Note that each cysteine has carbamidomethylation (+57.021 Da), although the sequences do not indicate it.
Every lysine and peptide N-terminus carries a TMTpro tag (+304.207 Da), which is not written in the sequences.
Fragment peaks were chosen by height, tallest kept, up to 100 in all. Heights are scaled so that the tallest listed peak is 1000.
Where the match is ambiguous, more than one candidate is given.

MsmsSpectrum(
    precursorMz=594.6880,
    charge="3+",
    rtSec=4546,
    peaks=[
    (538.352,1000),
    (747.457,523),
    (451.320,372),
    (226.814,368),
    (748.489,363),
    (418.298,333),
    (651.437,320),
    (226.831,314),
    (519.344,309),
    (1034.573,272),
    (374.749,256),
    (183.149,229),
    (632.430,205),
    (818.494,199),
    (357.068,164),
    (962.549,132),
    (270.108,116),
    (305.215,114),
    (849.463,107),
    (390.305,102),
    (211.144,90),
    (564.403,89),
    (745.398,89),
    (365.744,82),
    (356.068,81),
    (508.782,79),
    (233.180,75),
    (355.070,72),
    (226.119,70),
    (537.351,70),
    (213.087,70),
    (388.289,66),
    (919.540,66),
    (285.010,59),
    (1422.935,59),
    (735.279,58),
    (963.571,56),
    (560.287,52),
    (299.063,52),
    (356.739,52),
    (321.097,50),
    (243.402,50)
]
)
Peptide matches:
- LTLDATDPLSK (prob. 99%)
Modifications: only the fixed ones | Elemental formula: C67[13C]14H138N14[15N]4O25 | Monoisotopic mass: 1781.0432 Da | Precursor error: -0.6 ppm | Intensity explained: 67% | Bonds covered: 10 of 10 | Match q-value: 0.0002 | Precursor neutral mass: 1781.042 Da
Ions assigned:
  538.352 y2
  747.457 b4
  451.320 y1
  748.489 y4
  418.298 b1
  651.437 y3
  519.344 b2
  1034.573 b7
  374.749 y4++
  183.149 int. PL-CO
  632.430 b3
  818.494 b5
  305.215 tag ion
  390.305 a1
  211.144 int. PL
  365.744 y4-H2O++
  213.087 int. DP
  919.540 b6

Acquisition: Peptides were produced with trypsin as the protease. Acquired on Orbitrap Fusion Lumos.